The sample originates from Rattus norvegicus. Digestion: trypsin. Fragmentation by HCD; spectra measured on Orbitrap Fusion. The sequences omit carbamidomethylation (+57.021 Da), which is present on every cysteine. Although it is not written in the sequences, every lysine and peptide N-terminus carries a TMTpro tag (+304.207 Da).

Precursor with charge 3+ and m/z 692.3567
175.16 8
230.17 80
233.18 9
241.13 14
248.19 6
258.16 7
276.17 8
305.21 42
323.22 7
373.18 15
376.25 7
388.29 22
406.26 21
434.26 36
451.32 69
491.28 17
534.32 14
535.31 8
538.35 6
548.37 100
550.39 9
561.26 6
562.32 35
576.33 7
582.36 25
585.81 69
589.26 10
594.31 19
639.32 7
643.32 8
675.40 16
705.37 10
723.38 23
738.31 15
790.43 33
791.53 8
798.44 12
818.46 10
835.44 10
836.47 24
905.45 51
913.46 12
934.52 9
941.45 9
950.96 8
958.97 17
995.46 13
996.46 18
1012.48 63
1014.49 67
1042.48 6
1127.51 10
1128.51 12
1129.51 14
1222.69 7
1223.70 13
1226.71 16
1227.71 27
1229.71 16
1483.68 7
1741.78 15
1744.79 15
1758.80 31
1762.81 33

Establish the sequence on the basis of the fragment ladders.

With m/z 692.3567 and charge 3+, the precursor has a neutral mass of 2074.048 Da.

y-ion ladder, read starting at the C-terminus, from H2O plus a proton (19.018):
y1 451.32: +432.30 = K(+304.21)
y2 582.36: +131.04 = M
y4 798.44: +216.08 = perhaps D + T, or E + S (order unknown)
y5 913.46: +115.02 = D
Delta mass, final y ion to intact peptide (MH+): 1161.60 = a gap, left open

b series | from N-terminus | start H+ (1.007):
b1 434.26: +433.25 = E with the terminal +304.21
b2 491.28: +57.02 = G
b3 562.32: +71.04 = A
b4 675.40: +113.08 = L/I
b5 790.43: +115.03 = D
b6 905.45: +115.02 = D

Joining the ladders at b 905.45 and y 913.46: 257.15 = perhaps R + T (order unknown)

So far the sequence reads EGALDD[gap 257.15]D[gap 216.08]MK, with masses in place of the unread parts. L is written for L/I.

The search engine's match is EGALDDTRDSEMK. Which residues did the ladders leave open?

257.15 = TR (calculated 257.149)
216.08 = SE (calculated 216.075)
Total: 2074.050 Da calculated, 2074.048 Da from the precursor.

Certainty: confident
Peak labels: y(1)+ 451.32, y(2)+ 582.36, y(4)+ 798.44, y(5)+ 913.46, y(7)++ 585.81, y(8)++ 643.32, b(1)+ 434.26, b(2)+ 491.28, b(3)+ 562.32, b(4)+ 675.40, b(5)+ 790.43, b(6)+ 905.45, b(9)++ 639.32, a(1)+ 406.26, a(3)+ 534.32, int(DTR) 373.18, tag ion 305.21